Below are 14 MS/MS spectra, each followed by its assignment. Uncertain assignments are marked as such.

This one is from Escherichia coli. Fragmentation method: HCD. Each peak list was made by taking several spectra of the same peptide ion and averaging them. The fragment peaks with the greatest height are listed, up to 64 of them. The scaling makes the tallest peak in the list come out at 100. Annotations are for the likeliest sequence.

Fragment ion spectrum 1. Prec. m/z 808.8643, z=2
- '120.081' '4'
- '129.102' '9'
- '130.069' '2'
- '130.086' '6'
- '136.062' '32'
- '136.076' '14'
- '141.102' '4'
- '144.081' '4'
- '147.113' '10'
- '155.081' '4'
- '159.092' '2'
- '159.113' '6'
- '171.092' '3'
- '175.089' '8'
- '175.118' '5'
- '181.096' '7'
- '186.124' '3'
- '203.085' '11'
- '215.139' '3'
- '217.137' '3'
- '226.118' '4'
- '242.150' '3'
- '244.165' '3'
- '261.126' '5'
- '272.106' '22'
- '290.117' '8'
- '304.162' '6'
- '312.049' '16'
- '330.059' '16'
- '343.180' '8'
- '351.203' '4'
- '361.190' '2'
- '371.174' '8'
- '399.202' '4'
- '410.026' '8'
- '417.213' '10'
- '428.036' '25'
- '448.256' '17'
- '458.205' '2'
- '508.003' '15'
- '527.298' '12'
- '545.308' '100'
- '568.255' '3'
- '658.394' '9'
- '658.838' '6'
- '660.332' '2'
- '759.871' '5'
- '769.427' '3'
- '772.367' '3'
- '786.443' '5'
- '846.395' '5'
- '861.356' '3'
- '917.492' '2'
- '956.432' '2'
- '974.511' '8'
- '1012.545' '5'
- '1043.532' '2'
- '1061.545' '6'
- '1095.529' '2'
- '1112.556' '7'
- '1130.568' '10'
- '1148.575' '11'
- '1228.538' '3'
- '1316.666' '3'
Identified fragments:
147.113 → y1
351.203 → y3
448.256 → y4
545.308 → y5
658.394 → y6
917.492 → y8
974.511 → y9
1061.545 → y10
1228.538 → y11
203.085 → b2
290.117 → b3
129.102 → y1-H2O
130.086 → y1-NH3
769.427 → y7-NH3
1043.532 → y10-H2O
1130.568 → y11-H3PO4
1316.666 → y13-H3PO4
658.838 → y13-H3PO4^2
272.106 → b3-H2O
371.174 → b4-H2O
458.205 → b5-H3PO4
861.356 → b9-H3PO4
175.089 → a2
759.871 → parent-H3PO4^2
155.081 → internal PG
242.150 → internal QL
399.202 → internal PPGF
120.081 → imm(F)
Interpretation: MASVS[+79.9663]SGMQLPPGFK (0.70) or MAS[+79.9663]VSSGMQLPPGFK (0.25)
Localization is not certain.
Protein's organism: Escherichia coli

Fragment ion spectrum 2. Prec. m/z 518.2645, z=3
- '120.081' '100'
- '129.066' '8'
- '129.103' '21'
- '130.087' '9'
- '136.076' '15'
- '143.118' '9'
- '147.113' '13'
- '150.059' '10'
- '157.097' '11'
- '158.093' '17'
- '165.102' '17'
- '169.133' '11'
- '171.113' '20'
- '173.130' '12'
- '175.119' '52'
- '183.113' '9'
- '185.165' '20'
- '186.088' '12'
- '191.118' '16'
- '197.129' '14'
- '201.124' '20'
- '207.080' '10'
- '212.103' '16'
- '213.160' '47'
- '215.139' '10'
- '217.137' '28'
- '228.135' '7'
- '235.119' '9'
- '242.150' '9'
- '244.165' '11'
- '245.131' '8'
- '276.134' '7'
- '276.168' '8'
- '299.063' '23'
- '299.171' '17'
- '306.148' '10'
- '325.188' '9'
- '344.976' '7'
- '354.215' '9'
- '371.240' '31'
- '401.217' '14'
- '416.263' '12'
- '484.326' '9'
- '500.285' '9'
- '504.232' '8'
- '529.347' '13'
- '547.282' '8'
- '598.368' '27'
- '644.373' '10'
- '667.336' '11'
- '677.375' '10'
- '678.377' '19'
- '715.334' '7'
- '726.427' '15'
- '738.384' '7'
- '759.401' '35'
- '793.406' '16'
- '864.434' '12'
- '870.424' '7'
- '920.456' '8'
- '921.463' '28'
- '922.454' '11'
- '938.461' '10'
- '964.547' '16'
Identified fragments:
175.119 → y1
401.217 → y3
738.384 → y6
938.461 → y8
245.131 → b2
158.093 → y1-NH3
920.456 → y8-H2O
921.463 → y8-NH3
217.137 → a2
922.454 → y8-NH3 isotope
Interpretation: MLELQEASHLPER (0.90)
Modified residues: none
Explained intensity: 18%

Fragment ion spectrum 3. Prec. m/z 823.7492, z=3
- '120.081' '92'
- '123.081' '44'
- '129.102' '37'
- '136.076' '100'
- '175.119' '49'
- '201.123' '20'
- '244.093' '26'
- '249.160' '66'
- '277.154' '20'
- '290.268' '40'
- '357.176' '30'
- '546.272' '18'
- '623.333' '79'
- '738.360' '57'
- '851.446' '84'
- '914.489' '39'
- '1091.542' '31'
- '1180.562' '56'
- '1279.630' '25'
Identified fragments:
175.119 → y1
623.333 → y5
738.360 → y6
851.446 → y7
1180.562 → y10
1279.630 → y11
277.154 → b2
1091.542 → b10
546.272 → b10^2
249.160 → a2
120.081 → imm(F)
136.076 → imm(Y)
Interpretation: LYGDKLTN[+0.9840]ANVVDDVIDFMLGR (0.50) or LYGDKLTNAN[+0.9840]VVDDVIDFMLGR (0.40)
Localization is not certain.
Protein's organism: Escherichia coli

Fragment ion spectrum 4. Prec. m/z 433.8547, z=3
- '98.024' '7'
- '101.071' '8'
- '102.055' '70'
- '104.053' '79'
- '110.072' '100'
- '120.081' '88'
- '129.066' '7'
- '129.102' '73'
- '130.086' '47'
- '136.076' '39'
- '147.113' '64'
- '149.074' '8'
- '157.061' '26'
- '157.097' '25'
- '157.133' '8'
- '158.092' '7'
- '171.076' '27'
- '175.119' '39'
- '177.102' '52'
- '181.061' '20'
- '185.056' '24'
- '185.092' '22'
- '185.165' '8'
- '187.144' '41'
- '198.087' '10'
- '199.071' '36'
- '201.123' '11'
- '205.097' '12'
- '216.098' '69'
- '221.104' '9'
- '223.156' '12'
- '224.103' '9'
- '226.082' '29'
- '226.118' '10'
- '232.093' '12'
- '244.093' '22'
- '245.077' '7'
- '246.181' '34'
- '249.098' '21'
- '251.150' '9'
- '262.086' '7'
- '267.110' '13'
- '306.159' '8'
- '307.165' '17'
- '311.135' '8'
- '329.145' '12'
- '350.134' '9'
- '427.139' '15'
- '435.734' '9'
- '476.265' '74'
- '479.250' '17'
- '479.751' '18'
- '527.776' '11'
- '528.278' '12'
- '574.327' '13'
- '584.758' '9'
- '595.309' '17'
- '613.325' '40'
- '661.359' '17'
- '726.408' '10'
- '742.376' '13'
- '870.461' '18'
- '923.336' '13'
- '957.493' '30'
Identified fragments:
147.113 → y1
246.181 → y2
595.309 → y5
742.376 → y6
584.758 → y9^2
129.102 → y1-H2O
130.086 → y1-NH3
350.134 → internal GYE
427.139 → internal C[+57.0215]EH
102.055 → imm(E)
104.053 → imm(M)
110.072 → imm(H)
120.081 → imm(F)
136.076 → imm(Y)
Interpretation: MC[+57.0215]EHFGYEVK (0.99)
Modified residues: carbamidomethylation on C2
Explained intensity: 41%
Protein's organism: Escherichia coli

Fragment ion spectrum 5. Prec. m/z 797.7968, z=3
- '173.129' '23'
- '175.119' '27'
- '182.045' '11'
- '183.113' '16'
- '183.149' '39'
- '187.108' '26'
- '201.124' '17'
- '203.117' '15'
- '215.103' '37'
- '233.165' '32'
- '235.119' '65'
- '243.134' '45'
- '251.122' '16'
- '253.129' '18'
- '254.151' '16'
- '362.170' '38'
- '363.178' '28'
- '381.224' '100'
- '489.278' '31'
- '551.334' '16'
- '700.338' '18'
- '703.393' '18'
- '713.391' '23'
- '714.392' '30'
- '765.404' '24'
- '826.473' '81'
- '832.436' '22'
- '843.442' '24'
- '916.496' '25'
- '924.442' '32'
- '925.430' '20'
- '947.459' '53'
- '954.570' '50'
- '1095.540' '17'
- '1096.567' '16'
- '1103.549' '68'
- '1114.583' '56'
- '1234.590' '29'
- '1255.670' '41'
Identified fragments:
381.224 → y3
551.334 → y5
714.392 → y6
843.442 → y7
1114.583 → y10
201.124 → b2
713.391 → b7
826.473 → b8
954.570 → b9
1096.567 → y10-H2O
183.113 → b2-H2O
254.151 → b3-H2O
173.129 → a2
Interpretation: LSAGDRLIKPLLGTLEYGLPHK (0.90)
Modified residues: none
Explained intensity: 37%
Protein's organism: Escherichia coli

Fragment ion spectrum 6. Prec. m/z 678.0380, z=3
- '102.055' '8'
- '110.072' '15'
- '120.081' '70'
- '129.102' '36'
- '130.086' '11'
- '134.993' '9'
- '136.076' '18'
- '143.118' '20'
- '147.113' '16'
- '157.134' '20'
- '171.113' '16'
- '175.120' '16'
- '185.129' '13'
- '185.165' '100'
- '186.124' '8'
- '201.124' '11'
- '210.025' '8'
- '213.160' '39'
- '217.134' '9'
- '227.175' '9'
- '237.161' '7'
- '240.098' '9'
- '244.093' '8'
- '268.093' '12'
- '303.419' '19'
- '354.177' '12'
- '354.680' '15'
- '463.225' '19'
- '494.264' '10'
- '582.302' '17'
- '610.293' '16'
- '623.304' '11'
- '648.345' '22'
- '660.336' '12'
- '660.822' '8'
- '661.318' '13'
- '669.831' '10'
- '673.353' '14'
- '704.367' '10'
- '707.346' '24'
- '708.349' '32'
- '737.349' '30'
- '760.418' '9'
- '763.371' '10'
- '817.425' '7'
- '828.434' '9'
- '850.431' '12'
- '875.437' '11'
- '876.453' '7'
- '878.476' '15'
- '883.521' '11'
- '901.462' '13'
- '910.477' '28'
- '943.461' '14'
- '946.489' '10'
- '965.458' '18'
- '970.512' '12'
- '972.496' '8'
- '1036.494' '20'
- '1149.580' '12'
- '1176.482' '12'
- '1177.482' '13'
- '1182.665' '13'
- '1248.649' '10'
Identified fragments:
147.113 → y1
494.264 → y4
623.304 → y5
737.349 → y6
850.431 → y7
965.458 → y8
1036.494 → y9
1149.580 → y10
1248.649 → y11
910.477 → y17^2
213.160 → b2
883.521 → b9
1182.665 → b12
129.102 → y1-H2O
130.086 → y1-NH3
673.353 → y6-CH4SO
972.496 → y9-CH4SO
878.476 → y17-CH4SO^2
901.462 → y17-H2O^2
185.165 → a2
102.055 → imm(E)
Interpretation: LVGETGKVVLADINESM[+15.9949]LK (0.99)
Modified residues: oxidation on M17
Explained intensity: 41%
Protein's organism: Escherichia coli

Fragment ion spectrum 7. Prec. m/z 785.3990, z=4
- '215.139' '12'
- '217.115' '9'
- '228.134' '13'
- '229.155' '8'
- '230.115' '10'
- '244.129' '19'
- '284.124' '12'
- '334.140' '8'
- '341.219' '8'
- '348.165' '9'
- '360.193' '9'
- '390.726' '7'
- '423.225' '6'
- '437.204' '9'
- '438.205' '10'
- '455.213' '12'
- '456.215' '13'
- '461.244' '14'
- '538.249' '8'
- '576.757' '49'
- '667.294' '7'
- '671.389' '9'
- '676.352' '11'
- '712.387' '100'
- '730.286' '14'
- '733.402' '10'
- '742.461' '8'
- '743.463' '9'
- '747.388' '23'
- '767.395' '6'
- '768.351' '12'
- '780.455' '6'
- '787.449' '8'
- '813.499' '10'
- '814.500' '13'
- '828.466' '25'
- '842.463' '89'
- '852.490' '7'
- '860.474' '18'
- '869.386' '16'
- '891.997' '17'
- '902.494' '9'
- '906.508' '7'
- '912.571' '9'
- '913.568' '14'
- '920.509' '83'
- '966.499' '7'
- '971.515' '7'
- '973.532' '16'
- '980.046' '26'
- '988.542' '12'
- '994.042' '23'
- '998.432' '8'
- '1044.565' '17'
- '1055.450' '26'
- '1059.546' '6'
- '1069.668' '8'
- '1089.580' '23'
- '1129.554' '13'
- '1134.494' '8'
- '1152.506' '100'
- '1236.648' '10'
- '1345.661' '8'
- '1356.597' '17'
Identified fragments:
423.225 → y3
538.249 → y4
667.294 → y5
869.386 → y7
998.432 → y8
1055.450 → y9
1152.506 → y10
576.757 → y10^2
1356.597 → y12
780.455 → b7
390.726 → b7^2
712.387 → b13^2
842.463 → b15^2
891.997 → b16^2
920.509 → b17^2
994.042 → b18^2
1236.648 → b23^2
1134.494 → y10-H2O
284.124 → internal PGE
Interpretation: LRAARPDIQISSDFIVGFPGETTEDFEK (0.99)
Modified residues: none
Explained intensity: 53%
Protein's organism: Escherichia coli

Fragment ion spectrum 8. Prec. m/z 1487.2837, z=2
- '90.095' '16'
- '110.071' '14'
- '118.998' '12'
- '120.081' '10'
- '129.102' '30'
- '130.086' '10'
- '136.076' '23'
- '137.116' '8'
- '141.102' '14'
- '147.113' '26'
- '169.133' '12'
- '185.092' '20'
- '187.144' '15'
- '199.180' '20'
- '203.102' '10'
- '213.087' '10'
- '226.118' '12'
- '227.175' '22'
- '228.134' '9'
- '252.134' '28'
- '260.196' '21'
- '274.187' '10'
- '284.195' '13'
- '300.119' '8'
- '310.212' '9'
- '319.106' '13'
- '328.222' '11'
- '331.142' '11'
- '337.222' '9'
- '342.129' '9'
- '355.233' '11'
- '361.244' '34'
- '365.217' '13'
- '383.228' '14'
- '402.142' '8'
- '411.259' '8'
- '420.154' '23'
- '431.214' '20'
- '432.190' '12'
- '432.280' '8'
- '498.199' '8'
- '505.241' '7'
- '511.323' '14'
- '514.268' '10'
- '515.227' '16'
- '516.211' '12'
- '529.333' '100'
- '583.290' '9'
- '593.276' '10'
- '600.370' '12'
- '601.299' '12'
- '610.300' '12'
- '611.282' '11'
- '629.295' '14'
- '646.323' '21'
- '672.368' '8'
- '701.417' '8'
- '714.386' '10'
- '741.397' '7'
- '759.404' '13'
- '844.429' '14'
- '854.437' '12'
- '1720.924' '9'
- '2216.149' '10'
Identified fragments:
147.113 → y1
260.196 → y2
361.244 → y3
432.280 → y4
529.333 → y5
600.370 → y6
701.417 → y7
227.175 → b2
328.222 → b3
646.323 → b6
759.404 → b7
129.102 → y1-H2O
130.086 → y1-NH3
511.323 → y5-H2O
310.212 → b3-H2O
411.259 → b4-H2O
514.268 → b5-H2O
629.295 → b6-NH3
741.397 → b7-H2O
199.180 → a2
300.119 → internal PSD
319.106 → internal TCN
331.142 → internal CNI
383.228 → internal PATL
420.154 → internal TTCN
432.190 → internal TCNI
120.081 → imm(F)
Interpretation: LLTTCNIPVPSDVRVATEFSETAPATLK (0.90)
Modified residues: none
Explained intensity: 52%
Protein's organism: Escherichia coli

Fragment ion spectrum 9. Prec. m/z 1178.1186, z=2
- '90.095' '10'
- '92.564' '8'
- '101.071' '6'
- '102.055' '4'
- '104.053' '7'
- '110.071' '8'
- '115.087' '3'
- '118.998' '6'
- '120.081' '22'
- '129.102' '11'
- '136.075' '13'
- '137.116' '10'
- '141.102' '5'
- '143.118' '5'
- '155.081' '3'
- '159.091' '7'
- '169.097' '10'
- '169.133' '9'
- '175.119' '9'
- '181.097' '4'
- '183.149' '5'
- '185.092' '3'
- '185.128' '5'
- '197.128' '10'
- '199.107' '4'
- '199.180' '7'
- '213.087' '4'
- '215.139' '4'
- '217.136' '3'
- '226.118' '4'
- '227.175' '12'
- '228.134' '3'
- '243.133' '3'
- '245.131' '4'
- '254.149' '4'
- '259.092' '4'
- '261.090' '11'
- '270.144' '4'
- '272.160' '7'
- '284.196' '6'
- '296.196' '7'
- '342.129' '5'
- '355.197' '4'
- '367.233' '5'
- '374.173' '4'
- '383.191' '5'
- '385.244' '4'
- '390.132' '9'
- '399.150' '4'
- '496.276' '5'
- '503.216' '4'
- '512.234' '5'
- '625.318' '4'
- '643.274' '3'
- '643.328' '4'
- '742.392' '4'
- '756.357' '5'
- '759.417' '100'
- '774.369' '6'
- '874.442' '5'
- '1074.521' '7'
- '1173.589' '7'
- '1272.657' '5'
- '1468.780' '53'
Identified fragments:
175.119 → y1
759.417 → y7
874.442 → y8
1074.521 → y10
1173.589 → y11
1272.657 → y12
1468.780 → y14
227.175 → b2
774.369 → b7
742.392 → y7-NH3
756.357 → b7-H2O
199.180 → a2
169.133 → internal PV-CO
185.092 → internal DP-CO
197.128 → internal PV
213.087 → internal DP
215.139 → internal LT
217.136 → internal LM-CO
245.131 → internal LM
254.149 → internal TGI-H2O
259.092 → internal EE
261.090 → internal ME
272.160 → internal TGI
296.196 → internal PVV
342.129 → internal EDP
367.233 → internal GIPV
374.173 → internal LME
390.132 → internal MEE
503.216 → internal LMEE
102.055 → imm(E)
104.053 → imm(M)
Interpretation: LLMEETGIPVVVAEDPLTCVAR (0.90)
Modified residues: none
Explained intensity: 62%
Protein's organism: Escherichia coli

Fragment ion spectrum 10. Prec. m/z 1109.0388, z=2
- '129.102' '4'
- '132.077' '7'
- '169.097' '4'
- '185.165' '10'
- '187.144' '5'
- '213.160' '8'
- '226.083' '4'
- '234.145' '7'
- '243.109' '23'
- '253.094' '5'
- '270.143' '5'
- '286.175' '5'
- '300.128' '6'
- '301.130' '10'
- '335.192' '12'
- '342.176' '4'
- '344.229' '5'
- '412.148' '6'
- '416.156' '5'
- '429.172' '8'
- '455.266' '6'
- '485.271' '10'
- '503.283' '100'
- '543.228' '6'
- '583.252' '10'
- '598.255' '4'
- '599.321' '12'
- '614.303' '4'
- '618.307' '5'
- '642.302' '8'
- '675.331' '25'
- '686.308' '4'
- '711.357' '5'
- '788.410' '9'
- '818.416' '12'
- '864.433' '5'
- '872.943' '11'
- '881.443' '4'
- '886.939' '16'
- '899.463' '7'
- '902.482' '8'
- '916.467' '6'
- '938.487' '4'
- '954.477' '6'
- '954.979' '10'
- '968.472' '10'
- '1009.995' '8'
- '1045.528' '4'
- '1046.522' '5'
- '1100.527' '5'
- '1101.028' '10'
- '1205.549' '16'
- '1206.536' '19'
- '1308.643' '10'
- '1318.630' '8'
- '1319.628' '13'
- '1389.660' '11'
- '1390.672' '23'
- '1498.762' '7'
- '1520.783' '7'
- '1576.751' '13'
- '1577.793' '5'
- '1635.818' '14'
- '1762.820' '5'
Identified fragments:
234.145 → y2
335.192 → y3
503.283 → y5
618.307 → y6
675.331 → y7
788.410 → y8
916.467 → y9
1045.528 → y10
1205.549 → y11
1318.630 → y12
1389.660 → y13
213.160 → b2
642.302 → b6
899.463 → b9
129.102 → y1-H2O
485.271 → y5-H2O
185.165 → a2
1100.527 → parent-NH3^2
169.097 → internal PA
270.143 → internal PAT
1046.522 → y10 isotope
1101.028 → parent-NH3^2 isotope
1206.536 → y11 isotope
1319.628 → y12 isotope
Interpretation: LVN[+0.9840]QGESVAIC[+57.0215]EQIGDPATSK (0.98)
Modified residues: deamidation on N3 and carbamidomethylation on C11
Explained intensity: 49%
Protein's organism: Escherichia coli

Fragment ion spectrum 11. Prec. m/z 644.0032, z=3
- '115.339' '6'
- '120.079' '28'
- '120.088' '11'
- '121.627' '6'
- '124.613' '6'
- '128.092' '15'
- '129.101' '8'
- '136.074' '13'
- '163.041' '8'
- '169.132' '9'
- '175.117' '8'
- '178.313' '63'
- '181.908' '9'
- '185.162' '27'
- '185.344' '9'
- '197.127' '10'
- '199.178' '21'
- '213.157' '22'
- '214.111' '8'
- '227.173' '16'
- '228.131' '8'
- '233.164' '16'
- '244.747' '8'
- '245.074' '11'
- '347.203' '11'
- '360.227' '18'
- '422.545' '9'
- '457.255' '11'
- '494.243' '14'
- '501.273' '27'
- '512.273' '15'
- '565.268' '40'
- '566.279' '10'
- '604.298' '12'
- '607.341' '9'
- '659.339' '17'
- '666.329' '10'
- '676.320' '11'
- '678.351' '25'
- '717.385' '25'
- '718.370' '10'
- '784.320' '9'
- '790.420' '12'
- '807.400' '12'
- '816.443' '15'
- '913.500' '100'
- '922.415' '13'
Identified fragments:
175.117 → y1
347.203 → y3
494.243 → y4
565.268 → y5
678.351 → y6
807.400 → y7
922.415 → y8
227.173 → b2
501.273 → y5-CH4SO
199.178 → a2
228.131 → internal GGL
566.279 → y5 isotope
Interpretation: LLIGPEGGLSADEIAM[+15.9949]TAR (0.90)
Modified residues: oxidation on M16
Explained intensity: 26%
Protein's organism: Escherichia coli

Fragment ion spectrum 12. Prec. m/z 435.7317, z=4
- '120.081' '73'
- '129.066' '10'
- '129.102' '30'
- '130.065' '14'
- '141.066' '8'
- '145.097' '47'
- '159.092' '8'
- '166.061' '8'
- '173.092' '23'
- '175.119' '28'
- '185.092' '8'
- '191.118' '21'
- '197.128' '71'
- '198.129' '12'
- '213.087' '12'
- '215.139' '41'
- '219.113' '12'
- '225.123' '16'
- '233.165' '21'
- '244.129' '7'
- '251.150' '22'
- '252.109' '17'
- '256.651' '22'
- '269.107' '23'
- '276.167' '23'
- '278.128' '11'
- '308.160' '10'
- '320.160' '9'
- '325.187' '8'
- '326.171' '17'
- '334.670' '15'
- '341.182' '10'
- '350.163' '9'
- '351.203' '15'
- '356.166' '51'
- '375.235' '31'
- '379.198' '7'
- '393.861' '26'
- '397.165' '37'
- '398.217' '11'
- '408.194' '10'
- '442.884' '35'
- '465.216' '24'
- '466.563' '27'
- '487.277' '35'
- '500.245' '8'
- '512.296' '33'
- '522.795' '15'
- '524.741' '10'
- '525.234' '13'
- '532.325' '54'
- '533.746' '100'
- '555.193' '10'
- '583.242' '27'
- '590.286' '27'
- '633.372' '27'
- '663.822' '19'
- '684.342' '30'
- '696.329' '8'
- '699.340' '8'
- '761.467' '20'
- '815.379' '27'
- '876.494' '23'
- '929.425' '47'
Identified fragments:
175.119 → y1
532.325 → y4
633.372 → y5
761.467 → y6
876.494 → y7
487.277 → y8^2
325.187 → y8^3
522.795 → y9^2
269.107 → b2
397.165 → b3
583.242 → b4
696.329 → b5
341.182 → internal PDK
120.081 → imm(F)
159.092 → imm(W)
Interpretation: MHQWIAPDKTPFLR (0.99)
Modified residues: none
Explained intensity: 27%
Protein's organism: Escherichia coli

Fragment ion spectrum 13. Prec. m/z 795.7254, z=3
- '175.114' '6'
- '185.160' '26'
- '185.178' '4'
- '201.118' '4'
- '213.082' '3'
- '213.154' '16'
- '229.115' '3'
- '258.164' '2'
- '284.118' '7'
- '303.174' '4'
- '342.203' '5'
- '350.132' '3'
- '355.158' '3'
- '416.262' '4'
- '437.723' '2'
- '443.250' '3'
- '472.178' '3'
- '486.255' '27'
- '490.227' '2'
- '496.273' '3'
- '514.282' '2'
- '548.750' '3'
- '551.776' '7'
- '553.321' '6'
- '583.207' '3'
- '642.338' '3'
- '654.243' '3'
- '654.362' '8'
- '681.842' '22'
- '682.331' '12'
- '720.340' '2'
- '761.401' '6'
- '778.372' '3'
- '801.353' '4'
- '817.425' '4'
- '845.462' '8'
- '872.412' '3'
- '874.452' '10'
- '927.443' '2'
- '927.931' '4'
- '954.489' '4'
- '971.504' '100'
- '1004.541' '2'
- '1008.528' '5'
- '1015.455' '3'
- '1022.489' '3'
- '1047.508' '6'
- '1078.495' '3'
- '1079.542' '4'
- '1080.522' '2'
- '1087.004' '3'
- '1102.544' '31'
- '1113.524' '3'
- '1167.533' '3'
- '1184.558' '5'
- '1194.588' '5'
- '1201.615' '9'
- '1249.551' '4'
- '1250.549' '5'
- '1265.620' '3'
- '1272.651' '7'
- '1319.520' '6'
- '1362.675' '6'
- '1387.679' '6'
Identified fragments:
303.174 → y2
416.262 → y3
553.321 → y4
654.362 → y5
817.425 → y6
874.452 → y7
437.723 → y7^2
971.504 → y8
486.255 → y8^2
1102.544 → y9
551.776 → y9^2
1201.615 → y10
1272.651 → y11
1387.679 → y12
872.412 → y15^2
1022.489 → y18^2
1087.004 → y19^2
342.203 → b3
443.250 → b4
514.282 → b5
642.338 → b6
1113.524 → b10
1184.558 → b11
954.489 → y8-NH3
927.443 → y16-H2O^2
927.931 → y16-NH3^2
1078.495 → y19-NH3^2
496.273 → b5-H2O
1167.533 → b11-NH3
1265.620 → b12-H2O
229.115 → internal VE
472.178 → internal NNQD
Interpretation: LVETAQNNQDAVMPGYTHLQR (0.99)
Modified residues: none
Explained intensity: 60%
Protein's organism: Escherichia coli

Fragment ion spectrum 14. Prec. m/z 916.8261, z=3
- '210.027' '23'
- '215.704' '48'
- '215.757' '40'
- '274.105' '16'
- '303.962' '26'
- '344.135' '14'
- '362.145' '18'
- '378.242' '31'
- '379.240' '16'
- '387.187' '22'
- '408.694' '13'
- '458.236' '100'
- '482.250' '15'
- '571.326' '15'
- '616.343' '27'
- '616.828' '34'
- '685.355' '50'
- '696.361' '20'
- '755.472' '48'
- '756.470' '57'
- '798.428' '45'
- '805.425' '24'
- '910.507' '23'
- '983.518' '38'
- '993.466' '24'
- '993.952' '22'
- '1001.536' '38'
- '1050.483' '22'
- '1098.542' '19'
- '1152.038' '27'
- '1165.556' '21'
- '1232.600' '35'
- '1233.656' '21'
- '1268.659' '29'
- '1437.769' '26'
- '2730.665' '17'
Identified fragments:
458.236 → y4
571.326 → y5
685.355 → y6
798.428 → y7
983.518 → y9
1437.769 → y14
387.187 → b4
482.250 → b5-H2O
696.361 → b7-NH3
274.105 → internal TGD
Interpretation: LTGDLNVVQDKQGLGLNGQINIPEGR (0.90)
Modified residues: none
Explained intensity: 33%
Protein's organism: Escherichia coli